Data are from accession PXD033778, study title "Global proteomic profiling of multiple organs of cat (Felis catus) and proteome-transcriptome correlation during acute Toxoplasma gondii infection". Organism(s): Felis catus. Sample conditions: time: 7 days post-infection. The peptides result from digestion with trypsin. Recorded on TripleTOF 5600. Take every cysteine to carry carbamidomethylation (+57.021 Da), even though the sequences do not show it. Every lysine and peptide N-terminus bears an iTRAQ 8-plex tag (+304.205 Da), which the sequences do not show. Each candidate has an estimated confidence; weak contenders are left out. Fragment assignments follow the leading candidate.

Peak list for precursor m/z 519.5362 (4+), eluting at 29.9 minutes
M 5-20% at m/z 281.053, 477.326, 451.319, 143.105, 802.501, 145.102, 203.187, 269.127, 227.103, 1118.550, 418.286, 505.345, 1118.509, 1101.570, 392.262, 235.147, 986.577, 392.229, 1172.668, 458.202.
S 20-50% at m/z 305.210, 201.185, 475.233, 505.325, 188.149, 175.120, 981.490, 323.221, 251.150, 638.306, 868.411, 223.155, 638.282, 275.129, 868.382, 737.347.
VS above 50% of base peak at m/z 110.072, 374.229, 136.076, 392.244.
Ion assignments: y1 +R at 175.120, y4 +GNE at 475.233, y5 +Y at 638.282, y6 +V at 737.347, y7 +M at 868.411, y8 +L at 981.490, y9 +H at 1118.550, b1 +S at 392.244, b2 +L at 505.325, y4-NH3 at 458.202, b5-H2O at 802.501, a2 at 477.326, internal-HL-CO at 223.155, internal-HL at 251.150, internal-HH at 275.129, immonium H at 110.072, immonium Y at 136.076
Proposed sequence: SLITTHHLMVYGNER, 0.90
PTMs: only the fixed ones; Explained intensity: 53%; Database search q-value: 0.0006; Protein: ENTH domain-containing protein (PICALM, A0ABI7YYW7); Location: 78-92; Species: Felis catus; Observed mass: 2074.116 Da; Order taken from the database: I3-H6, G12-E14